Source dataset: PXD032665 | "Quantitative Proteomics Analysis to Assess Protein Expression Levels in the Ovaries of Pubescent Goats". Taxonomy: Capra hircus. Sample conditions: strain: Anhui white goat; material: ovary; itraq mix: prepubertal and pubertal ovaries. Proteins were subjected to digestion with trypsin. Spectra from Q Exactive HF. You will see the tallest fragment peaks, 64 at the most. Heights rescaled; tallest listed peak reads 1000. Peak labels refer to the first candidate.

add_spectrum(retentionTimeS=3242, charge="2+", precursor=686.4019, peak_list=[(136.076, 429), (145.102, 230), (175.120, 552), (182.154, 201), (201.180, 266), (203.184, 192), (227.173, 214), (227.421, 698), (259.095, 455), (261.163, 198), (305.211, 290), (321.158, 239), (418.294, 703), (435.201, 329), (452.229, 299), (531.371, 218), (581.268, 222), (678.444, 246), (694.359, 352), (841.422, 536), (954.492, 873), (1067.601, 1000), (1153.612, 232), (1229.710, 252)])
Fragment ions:
ion	m/z
y1	175.120
y3	452.229
y4	581.268
y5	694.359
y6	841.422
y7	954.492
b1	418.294
b2	531.371
b3	678.444
y2-17	321.158
y3-17	435.201
imm. Y	136.076
whole tag	305.211
First choice: [iTRAQ8plex]-LIFLENYR 0.99
PTMs: an iTRAQ 8-plex tag on the N-terminus | Chemical formula: C58[13C]7H102N15[15N]O16 | Theoretical neutral mass: 1370.7865 Da | Precursor error: +2.0 ppm | Bonds covered: 6 of 7 | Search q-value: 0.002 | Measured neutral mass: 1370.789 Da